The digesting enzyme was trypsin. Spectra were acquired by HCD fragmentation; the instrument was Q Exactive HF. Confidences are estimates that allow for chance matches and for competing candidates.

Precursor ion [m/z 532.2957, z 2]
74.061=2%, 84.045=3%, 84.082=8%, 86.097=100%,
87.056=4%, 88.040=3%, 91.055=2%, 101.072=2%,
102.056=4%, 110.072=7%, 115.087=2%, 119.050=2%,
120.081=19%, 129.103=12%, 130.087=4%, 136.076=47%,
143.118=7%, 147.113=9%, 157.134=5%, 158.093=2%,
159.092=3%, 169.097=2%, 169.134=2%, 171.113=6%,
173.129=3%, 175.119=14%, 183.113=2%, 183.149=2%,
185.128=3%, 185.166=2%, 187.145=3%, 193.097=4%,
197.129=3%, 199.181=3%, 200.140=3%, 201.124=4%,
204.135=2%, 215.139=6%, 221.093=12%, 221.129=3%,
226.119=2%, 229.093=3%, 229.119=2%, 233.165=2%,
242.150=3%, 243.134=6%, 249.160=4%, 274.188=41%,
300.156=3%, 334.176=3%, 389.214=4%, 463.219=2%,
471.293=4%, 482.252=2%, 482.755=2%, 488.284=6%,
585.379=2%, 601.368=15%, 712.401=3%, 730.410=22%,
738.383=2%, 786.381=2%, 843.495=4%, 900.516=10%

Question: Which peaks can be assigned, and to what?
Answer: 86.097 -> imm L/I | 136.076 -> imm Y | 274.188 -> y2 | 730.410 -> y6 | 601.368 -> y5 | 175.119 -> y1 | 221.093 -> b2 | 900.516 -> y8 | 143.118 -> int. GI-CO | 215.139 -> int. IE-CO | 171.113 -> int. GI | 243.134 -> int. IE | 488.284 -> y4 | 193.097 -> a2 | 843.495 -> y7 | 389.214 -> y3 | 102.056 -> imm E | 712.401 -> y6-H2O | 334.176 -> b3 | 84.045 -> imm E-H2O | 300.156 -> int. GIE | 88.040 -> imm D | 463.219 -> b4 | 158.093 -> y1-NH3

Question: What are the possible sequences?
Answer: YGIELVDVR (confidence 99%)

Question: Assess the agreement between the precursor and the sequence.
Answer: From the calculated m/z, 532.2928, an error of +5.5 ppm follows.

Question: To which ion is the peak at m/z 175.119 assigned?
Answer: mz=175.119; ion=y1; description=the last residue (R), charge 1+

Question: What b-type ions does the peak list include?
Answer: b2, b3 and b4.

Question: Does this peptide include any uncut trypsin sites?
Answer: Count: 0.